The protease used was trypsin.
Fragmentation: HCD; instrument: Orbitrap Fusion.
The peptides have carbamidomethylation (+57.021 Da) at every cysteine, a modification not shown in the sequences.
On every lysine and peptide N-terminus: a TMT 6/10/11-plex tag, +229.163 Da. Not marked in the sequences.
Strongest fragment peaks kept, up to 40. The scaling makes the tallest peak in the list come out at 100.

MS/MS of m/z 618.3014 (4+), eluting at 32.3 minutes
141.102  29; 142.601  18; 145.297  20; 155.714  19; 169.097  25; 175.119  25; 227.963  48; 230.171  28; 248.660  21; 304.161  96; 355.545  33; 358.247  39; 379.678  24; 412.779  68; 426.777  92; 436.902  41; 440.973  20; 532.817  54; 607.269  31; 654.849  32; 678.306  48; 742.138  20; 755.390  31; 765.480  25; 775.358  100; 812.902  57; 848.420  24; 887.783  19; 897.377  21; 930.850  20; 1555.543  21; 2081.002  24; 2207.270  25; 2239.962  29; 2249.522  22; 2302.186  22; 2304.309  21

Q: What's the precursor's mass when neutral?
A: The expression (m/z − 1.00728) × 4 evaluates to 2469.176 Da.

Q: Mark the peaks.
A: 175.119 = y1 +R, 304.161 = y2 +E, 607.269 = y5 +TSD, 678.306 = y6 +A, 775.358 = y7 +P, 358.247 = b2^2 +QK, 426.777 = b3^2 +H, 532.817 = b5^2 +PD, 355.545 = b5^3, 654.849 = b7^2 +ED, 436.902 = b7^3, 755.390 = b9^2 +SN, 812.902 = b10^2 +D, 848.420 = b11^2 +A, 141.102 = internal AP-CO, 169.097 = internal AP, 230.171 = whole tag

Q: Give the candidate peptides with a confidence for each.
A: QKHPDEDSNDAPATSDER - near certain, 99%

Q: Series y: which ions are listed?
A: y1, y2, y5, y6 and y7.

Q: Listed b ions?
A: b2, b3, b5, b7, b9, b10 and b11.

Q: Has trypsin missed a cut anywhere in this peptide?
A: 1 skipped, after K2.

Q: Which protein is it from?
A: Possible lysine-specific histone demethylase 1 (Su(var)3-3, Q9VW97), residues 53 to 70.